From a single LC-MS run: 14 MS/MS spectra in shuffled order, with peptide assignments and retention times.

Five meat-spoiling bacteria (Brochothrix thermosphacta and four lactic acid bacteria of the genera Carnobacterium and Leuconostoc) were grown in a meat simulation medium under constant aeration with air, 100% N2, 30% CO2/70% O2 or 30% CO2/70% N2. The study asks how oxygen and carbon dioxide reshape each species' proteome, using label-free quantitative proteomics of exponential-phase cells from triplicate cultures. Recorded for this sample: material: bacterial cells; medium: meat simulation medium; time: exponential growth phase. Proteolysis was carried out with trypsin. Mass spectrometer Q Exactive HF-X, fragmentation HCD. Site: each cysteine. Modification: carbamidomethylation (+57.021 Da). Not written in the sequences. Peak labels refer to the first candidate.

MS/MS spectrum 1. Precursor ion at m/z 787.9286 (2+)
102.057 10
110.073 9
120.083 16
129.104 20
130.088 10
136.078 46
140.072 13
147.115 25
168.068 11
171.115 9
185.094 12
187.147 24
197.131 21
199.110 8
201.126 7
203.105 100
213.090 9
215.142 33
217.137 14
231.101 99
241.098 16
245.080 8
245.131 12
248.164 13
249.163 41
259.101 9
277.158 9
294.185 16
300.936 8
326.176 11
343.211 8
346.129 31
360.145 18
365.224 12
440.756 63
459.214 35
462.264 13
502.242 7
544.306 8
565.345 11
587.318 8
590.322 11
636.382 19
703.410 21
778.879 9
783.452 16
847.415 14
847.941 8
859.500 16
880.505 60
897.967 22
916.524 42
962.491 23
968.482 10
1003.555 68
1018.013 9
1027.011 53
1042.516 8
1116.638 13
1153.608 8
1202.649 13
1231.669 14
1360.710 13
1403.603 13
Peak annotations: 147.115 is y1 +K | 248.164 is y2 +T | 462.264 is y4 +DV | 590.322 is y5 +Q | 703.410 is y6 +L | 859.500 is y8 +GV | 916.524 is y9 +G | 1003.555 is y10 +S | 1116.638 is y11 +L | 1231.669 is y12 +D | 1360.710 is y13 +E | 215.142 is b2 +IT | 459.214 is b4 +ED | 129.104 is y1-H2O | 130.088 is y1-NH3 | 197.131 is b2-H2O | 326.176 is b3-H2O | 187.147 is a2 | 346.129 is int TED | 102.057 is imm(E)
Rank 1: ITEDLSGGVLQDVTK
Match probability: 99%
Retention time: 50.8 min

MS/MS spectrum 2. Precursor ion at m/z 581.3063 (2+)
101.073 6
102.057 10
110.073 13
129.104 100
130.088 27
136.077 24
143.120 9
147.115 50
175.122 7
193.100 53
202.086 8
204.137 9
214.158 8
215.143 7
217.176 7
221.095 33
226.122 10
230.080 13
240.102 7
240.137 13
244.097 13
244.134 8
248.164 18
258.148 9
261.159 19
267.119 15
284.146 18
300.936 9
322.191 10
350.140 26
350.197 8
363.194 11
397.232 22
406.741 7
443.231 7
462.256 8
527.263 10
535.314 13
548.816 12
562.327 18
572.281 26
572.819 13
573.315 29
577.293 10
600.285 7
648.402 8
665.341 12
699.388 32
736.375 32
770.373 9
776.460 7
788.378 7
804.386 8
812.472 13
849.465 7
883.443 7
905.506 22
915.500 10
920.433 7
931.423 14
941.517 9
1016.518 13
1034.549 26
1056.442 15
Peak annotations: 147.115 is y1 +K | 261.159 is y2 +N | 562.327 is y5 +STI | 699.388 is y6 +H | 350.197 is y6 2+ | 812.472 is y7 +I | 406.741 is y7 2+ | 941.517 is y8 +E | 221.095 is b2 +GY | 350.140 is b3 +E | 600.285 is b5 +IH | 129.104 is y1-H2O | 130.088 is y1-NH3 | 244.134 is y2-NH3 | 462.256 is y8-H2O 2+ | 883.443 is b8-H2O | 193.100 is a2 | 102.057 is imm(E) | 110.073 is imm(H) | 136.077 is imm(Y)
Rank 1: GYEIHSTINK
Match probability: 99%
Likely co-fragmented peptide: KEEQLSSLTK, charge 2, m/z 581.83; its peaks: 248.164 is y2 | 258.148 is b2 | 535.314 is y5 | 648.402 is y6 | 776.460 is y7 | 905.506 is y8 | 1034.549 is y9
Retention time: 30.5 min

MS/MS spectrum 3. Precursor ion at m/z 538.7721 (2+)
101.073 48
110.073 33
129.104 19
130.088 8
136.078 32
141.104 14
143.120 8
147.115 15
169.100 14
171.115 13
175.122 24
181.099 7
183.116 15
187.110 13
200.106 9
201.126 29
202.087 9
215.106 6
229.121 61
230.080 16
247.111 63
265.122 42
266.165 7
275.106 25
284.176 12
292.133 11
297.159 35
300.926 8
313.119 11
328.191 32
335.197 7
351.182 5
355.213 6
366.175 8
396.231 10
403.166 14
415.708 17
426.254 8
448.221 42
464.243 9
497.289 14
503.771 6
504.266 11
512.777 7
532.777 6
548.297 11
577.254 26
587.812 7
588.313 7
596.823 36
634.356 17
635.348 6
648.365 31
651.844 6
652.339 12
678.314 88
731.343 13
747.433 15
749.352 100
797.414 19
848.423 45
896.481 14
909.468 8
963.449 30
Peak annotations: 175.122 is y1 +R | 448.221 is y4 +GTD | 678.314 is y6 +TE | 749.352 is y7 +A | 848.423 is y8 +V | 963.449 is y9 +D | 229.121 is b2 +LD | 328.191 is b3 +V | 731.343 is y7-H2O | 366.175 is y7-H2O 2+ | 415.708 is y8-H2O 2+ | 201.126 is a2
Rank 1: LDVATEGTDR
Match probability: 99%
Likely co-fragmented peptide: EYQPAQVYHAAAHK, charge 3, m/z 538.27; its peaks: 147.115 is y1 | 284.176 is y2 | 355.213 is y3 | 426.254 is y4 | 497.289 is y5 | 797.414 is y7 | 896.481 is y8
Retention time: 30.8 min

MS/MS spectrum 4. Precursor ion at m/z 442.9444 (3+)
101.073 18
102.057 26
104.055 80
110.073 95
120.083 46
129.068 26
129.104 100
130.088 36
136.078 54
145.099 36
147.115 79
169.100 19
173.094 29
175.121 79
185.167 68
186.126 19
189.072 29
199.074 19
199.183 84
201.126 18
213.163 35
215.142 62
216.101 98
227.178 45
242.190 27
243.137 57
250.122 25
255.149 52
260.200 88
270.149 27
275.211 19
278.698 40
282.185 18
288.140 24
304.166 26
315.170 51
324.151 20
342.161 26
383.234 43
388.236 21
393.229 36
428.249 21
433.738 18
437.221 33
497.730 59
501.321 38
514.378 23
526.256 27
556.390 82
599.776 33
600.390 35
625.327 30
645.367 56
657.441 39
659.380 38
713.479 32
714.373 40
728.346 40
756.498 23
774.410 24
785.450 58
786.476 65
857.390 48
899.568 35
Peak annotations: 147.115 is y1 +K | 275.211 is y2 +K | 556.390 is y5 +PAL | 278.698 is y5 2+ | 657.441 is y6 +T | 786.476 is y7 +E | 899.568 is y8 +I | 216.101 is b2 +TN | 315.170 is b3 +V | 129.104 is y1-H2O | 130.088 is y1-NH3 | 199.074 is b2-NH3 | 270.149 is int TPA | 282.185 is int PAL | 383.234 is int TPAL | 102.057 is imm(E)
Rank 1: TNVIIETPALKK
Match probability: 99%
Retention time: 41.3 min

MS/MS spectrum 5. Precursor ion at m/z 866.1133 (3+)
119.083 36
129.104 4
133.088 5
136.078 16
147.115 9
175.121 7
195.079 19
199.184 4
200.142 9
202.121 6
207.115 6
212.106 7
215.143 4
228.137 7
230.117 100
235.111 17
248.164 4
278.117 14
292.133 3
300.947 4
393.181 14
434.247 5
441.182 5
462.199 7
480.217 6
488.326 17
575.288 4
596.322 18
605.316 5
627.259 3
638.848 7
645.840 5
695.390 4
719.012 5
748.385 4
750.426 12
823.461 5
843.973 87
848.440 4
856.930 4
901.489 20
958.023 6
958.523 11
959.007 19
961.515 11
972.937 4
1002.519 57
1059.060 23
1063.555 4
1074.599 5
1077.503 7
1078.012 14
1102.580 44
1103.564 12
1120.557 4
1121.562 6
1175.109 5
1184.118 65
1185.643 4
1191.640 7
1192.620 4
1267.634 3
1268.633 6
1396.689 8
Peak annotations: 175.121 is y1 +R | 488.326 is y4 +VTI | 750.426 is y6 +FD | 1063.555 is y9 +PTD | 638.848 is y11 2+ +GR | 695.390 is y12 2+ +L | 843.973 is y15 2+ +PSL | 901.489 is y16 2+ +D | 959.007 is y17 2+ +D | 1002.519 is y18 2+ +S | 1059.060 is y19 2+ +L | 1102.580 is y20 2+ +S | 1184.118 is y21 2+ +Y | 230.117 is b2 +TQ | 393.181 is b3 +Y | 480.217 is b4 +S | 1175.109 is y21-H2O 2+ | 212.106 is b2-H2O | 575.288 is b5-H2O | 202.121 is a2 | 215.143 is int TI | 292.133 is int QY | 136.078 is imm(Y)
Rank 1: TQYSLSDDPSLLGRPTDFDVTIR
Match probability: 99%
Retention time: 54.9 min

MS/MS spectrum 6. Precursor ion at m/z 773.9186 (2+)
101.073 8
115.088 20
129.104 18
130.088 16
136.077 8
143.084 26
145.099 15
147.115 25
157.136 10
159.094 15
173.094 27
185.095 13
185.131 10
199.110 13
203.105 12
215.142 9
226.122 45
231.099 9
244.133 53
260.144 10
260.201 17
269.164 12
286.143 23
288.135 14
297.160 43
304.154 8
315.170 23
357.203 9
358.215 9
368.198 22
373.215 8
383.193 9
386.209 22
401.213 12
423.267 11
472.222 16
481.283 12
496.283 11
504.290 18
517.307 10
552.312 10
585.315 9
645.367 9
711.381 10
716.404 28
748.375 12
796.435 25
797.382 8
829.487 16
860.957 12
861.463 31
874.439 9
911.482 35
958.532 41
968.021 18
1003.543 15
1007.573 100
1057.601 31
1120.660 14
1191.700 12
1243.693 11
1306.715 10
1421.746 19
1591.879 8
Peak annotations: 147.115 is y1 +K | 517.307 is y4 +EIQ | 645.367 is y5 +Q | 716.404 is y6 +A | 829.487 is y7 +I | 958.532 is y8 +E | 1057.601 is y9 +V | 1243.693 is y10 +W | 203.105 is b2 +TT | 304.154 is b3 +T | 129.104 is y1-H2O | 130.088 is y1-NH3 | 185.095 is b2-H2O | 286.143 is b3-H2O | 472.222 is b4-H2O | 101.073 is imm(Q) | 159.094 is imm(W)
Rank 1: TTTWVEIAQEIQK
Match probability: 98%
Retention time: 56.8 min

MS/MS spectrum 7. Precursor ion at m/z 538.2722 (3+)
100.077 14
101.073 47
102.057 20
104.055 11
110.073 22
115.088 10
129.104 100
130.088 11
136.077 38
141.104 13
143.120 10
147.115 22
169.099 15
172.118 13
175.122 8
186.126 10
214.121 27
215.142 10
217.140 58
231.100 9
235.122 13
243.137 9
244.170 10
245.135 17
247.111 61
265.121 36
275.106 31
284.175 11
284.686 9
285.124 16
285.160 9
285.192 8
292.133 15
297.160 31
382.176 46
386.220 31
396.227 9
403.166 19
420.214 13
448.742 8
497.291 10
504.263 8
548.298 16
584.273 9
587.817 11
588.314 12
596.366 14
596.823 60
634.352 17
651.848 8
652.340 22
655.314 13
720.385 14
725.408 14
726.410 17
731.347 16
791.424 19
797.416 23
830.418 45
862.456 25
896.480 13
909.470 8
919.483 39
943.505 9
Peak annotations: 147.115 is y1 +K | 284.175 is y2 +H | 497.291 is y5 +AAA | 634.352 is y6 +H | 797.416 is y7 +Y | 896.480 is y8 +V | 448.742 is y8 2+ | 548.298 is y10 2+ +AQ | 596.823 is y11 2+ +P | 129.104 is y1-H2O | 130.088 is y1-NH3 | 504.263 is y9-NH3 2+ | 588.314 is y11-NH3 2+ | 652.340 is y12-NH3 2+ | 275.106 is b2-H2O | 403.166 is b3-H2O | 102.057 is a1 | 265.121 is a2 | 214.121 is int AAA | 297.160 is int QPA | 396.227 is int PAQV | 101.073 is imm(Q) | 110.073 is imm(H) | 136.077 is imm(Y)
Rank 1: EYQPAQVYHAAAHK
Match probability: 99%
Retention time: 30.6 min

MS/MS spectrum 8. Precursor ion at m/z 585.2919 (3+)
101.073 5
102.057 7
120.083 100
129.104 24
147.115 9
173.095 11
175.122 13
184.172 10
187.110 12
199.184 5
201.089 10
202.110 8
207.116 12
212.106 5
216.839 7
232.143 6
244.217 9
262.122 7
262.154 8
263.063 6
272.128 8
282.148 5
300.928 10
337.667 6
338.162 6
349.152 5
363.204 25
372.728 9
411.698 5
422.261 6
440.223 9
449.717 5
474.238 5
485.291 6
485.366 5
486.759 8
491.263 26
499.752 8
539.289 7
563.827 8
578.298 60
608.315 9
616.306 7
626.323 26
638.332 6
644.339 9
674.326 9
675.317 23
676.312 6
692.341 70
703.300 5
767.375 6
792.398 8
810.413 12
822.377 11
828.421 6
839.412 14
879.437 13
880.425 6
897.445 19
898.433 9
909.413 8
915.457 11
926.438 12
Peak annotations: 175.122 is y1 +R | 262.154 is y2 +S | 363.204 is y3 +T | 491.263 is y4 +Q | 578.298 is y5 +S | 692.341 is y6 +N | 839.412 is y7 +F | 926.438 is y8 +S | 201.089 is b2 +EA | 644.339 is b6 | 828.421 is b8 +PS | 915.457 is b9 +S | 474.238 is y4-NH3 | 674.326 is y6-H2O | 675.317 is y6-NH3 | 337.667 is y6-H2O 2+ | 338.162 is y6-NH3 2+ | 822.377 is y7-NH3 | 411.698 is y7-NH3 2+ | 909.413 is y8-NH3 | 282.148 is b3-H2O | 539.289 is b5-H2O | 626.323 is b6-H2O | 810.413 is b8-H2O | 897.445 is b9-H2O | 898.433 is b9-NH3 | 449.717 is b9-NH3 2+ | 102.057 is a1 | 173.095 is a2 | 262.122 is int FN | 272.128 is int SPS | 101.073 is imm(Q) | 120.083 is imm(F)
Rank 1: EAVKESPSSFNSQTSR
Match probability: 99%
Retention time: 28.3 min

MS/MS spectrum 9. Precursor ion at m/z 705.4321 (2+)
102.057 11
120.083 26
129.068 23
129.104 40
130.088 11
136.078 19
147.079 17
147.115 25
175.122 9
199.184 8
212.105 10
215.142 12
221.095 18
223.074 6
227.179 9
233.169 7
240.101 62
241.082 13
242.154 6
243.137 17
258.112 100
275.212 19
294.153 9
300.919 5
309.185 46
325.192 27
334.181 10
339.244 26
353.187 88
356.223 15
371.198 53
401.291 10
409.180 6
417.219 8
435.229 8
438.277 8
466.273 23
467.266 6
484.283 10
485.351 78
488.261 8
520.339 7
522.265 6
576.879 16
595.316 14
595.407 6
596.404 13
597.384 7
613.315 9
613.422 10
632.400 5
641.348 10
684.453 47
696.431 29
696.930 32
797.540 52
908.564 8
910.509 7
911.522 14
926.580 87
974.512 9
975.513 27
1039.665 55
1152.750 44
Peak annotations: 147.115 is y1 +K | 275.212 is y2 +K | 485.351 is y4 +PL | 684.453 is y6 +AQ | 797.540 is y7 +L | 926.580 is y8 +E | 1039.665 is y9 +L | 520.339 is y9 2+ | 1152.750 is y10 +L | 576.879 is y10 2+ | 258.112 is b2 +EQ | 371.198 is b3 +L | 484.283 is b4 +L | 129.104 is y1-H2O | 130.088 is y1-NH3 | 908.564 is y8-H2O | 632.400 is y11-NH3 2+ | 240.101 is b2-H2O | 241.082 is b2-NH3 | 353.187 is b3-H2O | 466.273 is b4-H2O | 595.316 is b5-H2O | 102.057 is a1 | 696.431 is precursor-H2O 2+ | 199.184 is int LL-CO | 215.142 is int LE-CO | 227.179 is int LL | 242.154 is int QL | 243.137 is int LE | 339.244 is int PLK | 356.223 is int LLE | 696.930 is precursor-H2O 2+ isotope
Rank 1: EQLLELAQPLKK
Match probability: 99%
Retention time: 47.3 min

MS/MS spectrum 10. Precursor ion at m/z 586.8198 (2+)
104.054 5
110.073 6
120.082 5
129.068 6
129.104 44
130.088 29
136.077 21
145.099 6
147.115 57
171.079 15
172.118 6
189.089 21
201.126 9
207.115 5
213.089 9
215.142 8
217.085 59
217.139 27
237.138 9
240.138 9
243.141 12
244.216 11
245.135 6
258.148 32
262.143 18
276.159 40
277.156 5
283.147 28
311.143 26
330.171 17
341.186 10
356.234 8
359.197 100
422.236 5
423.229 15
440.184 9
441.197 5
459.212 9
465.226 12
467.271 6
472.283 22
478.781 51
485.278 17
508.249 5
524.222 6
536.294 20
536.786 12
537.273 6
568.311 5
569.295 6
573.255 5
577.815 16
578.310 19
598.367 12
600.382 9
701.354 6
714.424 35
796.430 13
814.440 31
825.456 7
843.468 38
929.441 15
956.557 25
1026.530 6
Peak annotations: 147.115 is y1 +K | 262.143 is y2 +D | 359.197 is y3 +P | 472.283 is y4 +L | 600.382 is y5 +K | 714.424 is y6 +N | 843.468 is y7 +E | 422.236 is y7 2+ | 956.557 is y8 +L | 478.781 is y8 2+ | 536.294 is y9 2+ +D | 217.085 is b2 +TD | 330.171 is b3 +L | 459.212 is b4 +E | 573.255 is b5 +N | 701.354 is b6 +K | 814.440 is b7 +L | 1026.530 is b9 +PD | 129.104 is y1-H2O | 130.088 is y1-NH3 | 341.186 is y3-H2O | 825.456 is y7-H2O | 796.430 is b7-H2O | 189.089 is a2 | 577.815 is precursor-H2O 2+ | 578.310 is precursor-NH3 2+ | 213.089 is int PD | 356.234 is int NKL | 485.278 is int LENK
Rank 1: TDLENKLPDK
Match probability: 99%
Retention time: 32.0 min

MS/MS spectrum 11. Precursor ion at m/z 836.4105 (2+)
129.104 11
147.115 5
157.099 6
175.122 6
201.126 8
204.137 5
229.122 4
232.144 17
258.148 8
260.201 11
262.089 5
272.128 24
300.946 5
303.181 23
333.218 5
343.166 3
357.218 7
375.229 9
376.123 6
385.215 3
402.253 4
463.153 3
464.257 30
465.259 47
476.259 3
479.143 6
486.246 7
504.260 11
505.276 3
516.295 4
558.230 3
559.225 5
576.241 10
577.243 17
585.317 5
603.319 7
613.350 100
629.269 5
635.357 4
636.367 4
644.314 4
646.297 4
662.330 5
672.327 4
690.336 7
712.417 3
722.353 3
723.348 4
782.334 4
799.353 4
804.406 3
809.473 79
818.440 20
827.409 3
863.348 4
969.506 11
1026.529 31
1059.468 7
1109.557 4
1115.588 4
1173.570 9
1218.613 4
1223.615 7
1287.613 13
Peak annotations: 175.122 is y1 +R | 232.144 is y2 +G | 303.181 is y3 +A | 402.253 is y4 +V | 516.295 is y5 +N | 613.350 is y6 +P | 712.417 is y7 +V | 809.473 is y8 +P | 969.506 is y9 +C | 1026.529 is y10 +G | 1173.570 is y11 +M(+15.99) | 1287.613 is y12 +N | 644.314 is y12 2+ | 157.099 is b2 +GV | 272.128 is b3 +D | 385.215 is b4 +I | 646.297 is b6 +NM(+15.99) | 863.348 is b8 +GC | 1059.468 is b10 +PV | 1223.615 is y12-CH4SO | 629.269 is b6-NH3 | 799.353 is b8-CH4SO | 129.104 is a2 | 357.218 is a4 | 827.409 is precursor-H2O 2+ | 201.126 is int DI-CO | 229.122 is int DI | 262.089 is int NM(+15.99) | 343.166 is int DIN | 479.143 is int NM(+15.99)GC
Rank 1: GVDINM(+15.99)GCPVPNVAGR
Match probability: 99%
Retention time: 41.8 min

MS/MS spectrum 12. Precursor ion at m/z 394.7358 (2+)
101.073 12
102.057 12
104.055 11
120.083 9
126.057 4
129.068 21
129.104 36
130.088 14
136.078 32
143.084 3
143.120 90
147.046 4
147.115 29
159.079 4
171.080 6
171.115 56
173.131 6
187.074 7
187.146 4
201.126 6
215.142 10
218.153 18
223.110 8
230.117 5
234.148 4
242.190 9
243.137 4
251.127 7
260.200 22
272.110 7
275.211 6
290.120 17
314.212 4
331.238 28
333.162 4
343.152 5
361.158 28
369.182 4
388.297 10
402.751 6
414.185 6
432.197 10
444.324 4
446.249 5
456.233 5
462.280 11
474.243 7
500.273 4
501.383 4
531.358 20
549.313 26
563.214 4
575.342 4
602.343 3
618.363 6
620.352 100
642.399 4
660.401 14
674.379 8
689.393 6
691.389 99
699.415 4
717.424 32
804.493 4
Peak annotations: 147.115 is y1 +K | 218.153 is y2 +A | 331.238 is y3 +L | 444.324 is y4 +L | 531.358 is y5 +S | 660.401 is y6 +E | 717.424 is y7 +G | 129.068 is b2 +AG | 129.104 is y1-H2O | 130.088 is y1-NH3 | 201.126 is y2-NH3 | 314.212 is y3-NH3 | 699.415 is y7-H2O | 101.073 is a2 | 230.117 is a3 | 102.057 is imm(E)
Rank 1: AGESLLAK
Match probability: 99%
Likely co-fragmented peptide: VAASMALK, charge 2, m/z 395.73; its peaks: 171.115 is b2 | 260.200 is y2 | 462.280 is y4 | 549.313 is y5 | 620.352 is y6 | 691.389 is y7
Retention time: 33.4 min

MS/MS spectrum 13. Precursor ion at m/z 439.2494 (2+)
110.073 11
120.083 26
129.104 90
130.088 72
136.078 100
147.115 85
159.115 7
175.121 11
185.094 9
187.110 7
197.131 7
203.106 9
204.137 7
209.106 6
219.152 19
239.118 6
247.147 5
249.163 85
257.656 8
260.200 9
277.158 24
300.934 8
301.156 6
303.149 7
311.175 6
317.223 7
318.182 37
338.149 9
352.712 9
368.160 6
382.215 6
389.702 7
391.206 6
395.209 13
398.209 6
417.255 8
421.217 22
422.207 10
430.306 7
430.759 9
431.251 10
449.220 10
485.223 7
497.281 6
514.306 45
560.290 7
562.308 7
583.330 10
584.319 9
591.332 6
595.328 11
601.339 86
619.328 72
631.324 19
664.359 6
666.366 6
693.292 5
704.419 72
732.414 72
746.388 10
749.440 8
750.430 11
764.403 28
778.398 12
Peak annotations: 147.115 is y1 +K | 204.137 is y2 +G | 318.182 is y3 +N | 417.255 is y4 +V | 514.306 is y5 +P | 257.656 is y5 2+ | 601.339 is y6 +S | 764.403 is y7 +Y | 277.158 is b2 +IY | 129.104 is y1-H2O | 130.088 is y1-NH3 | 187.110 is y2-NH3 | 301.156 is y3-NH3 | 497.281 is y5-NH3 | 583.330 is y6-H2O | 746.388 is y7-H2O | 249.163 is a2 | 185.094 is int SP | 197.131 is int PV | 311.175 is int PVN | 398.209 is int SPVN | 136.078 is imm(Y)
Rank 1: IYSPVNGK
Match probability: 99%
Likely co-fragmented peptide: YRELGLK, charge 2, m/z 439.76; its peaks: 260.200 is y2 | 317.223 is y3 | 430.306 is y4 | 449.220 is b3 | 562.308 is b4 | 619.328 is b5 | 732.414 is b6
Retention time: 31.3 min

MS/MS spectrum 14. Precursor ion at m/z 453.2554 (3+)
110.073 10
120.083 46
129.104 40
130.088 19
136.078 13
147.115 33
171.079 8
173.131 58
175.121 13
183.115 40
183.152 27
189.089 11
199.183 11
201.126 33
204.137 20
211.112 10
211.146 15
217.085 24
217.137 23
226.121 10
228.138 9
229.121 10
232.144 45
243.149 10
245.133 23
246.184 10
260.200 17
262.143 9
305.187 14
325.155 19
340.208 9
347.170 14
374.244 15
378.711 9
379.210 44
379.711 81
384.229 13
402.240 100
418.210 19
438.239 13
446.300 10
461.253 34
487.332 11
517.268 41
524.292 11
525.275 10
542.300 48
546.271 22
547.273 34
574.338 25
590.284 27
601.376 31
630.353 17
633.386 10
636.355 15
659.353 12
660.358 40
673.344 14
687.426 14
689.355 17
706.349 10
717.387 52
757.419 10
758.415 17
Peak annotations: 147.115 is y1 +K | 204.137 is y2 +G | 305.187 is y3 +T | 402.240 is y4 +P | 517.268 is y5 +D | 630.353 is y6 +I | 717.387 is y7 +S | 243.149 is b2 +NK | 542.300 is b5 +EGL | 129.104 is y1-H2O | 130.088 is y1-NH3 | 384.229 is y4-H2O | 226.121 is b2-NH3 | 524.292 is b5-H2O | 525.275 is b5-NH3
Rank 1: NKEGLVSIDPTGK
Match probability: 99%
Retention time: 38.5 min